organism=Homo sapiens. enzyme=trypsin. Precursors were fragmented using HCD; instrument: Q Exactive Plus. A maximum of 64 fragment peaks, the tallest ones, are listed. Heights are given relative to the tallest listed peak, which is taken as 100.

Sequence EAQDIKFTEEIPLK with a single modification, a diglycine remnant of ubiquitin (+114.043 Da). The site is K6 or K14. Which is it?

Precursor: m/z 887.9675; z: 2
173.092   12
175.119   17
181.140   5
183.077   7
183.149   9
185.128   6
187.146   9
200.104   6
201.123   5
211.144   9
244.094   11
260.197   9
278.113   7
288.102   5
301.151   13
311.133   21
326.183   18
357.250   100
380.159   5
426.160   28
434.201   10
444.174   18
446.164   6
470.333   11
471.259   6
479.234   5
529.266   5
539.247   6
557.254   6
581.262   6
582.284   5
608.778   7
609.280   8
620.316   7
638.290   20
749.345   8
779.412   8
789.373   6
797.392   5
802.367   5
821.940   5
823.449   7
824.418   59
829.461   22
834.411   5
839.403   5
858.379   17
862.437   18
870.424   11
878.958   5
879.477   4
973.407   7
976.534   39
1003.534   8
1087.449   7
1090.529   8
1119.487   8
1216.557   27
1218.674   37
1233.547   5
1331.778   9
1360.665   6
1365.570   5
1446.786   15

It is on K6, making the peptide EAQDIK[GG]FTEEIPLK. When tested against y3+ at 357.250, y7+ at 829.461 and y8+ at 976.534, the placement at K6 holds and the placement at K14 does not.

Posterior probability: 99%
Explained peaks: y2+ 260.197, y3+ 357.250, y4+ 470.333, y7+ 829.461, y8+ 976.534, y9+ 1218.674, y11+ 1446.786, y13++ 823.449, b4+ 444.174, b5+ 557.254, y12-NH3++ 779.412, b2-H2O+ 183.077, b3-H2O+ 311.133, b4-H2O+ 426.160, b5-H2O+ 539.247, a2+ 173.092, a3+ 301.151, a5+ 529.266, precursor-H2O++ 878.958, IP-CO internal 183.149, AQ internal 200.104, IP internal 211.144, QD internal 244.094, DIK[GG] internal 471.259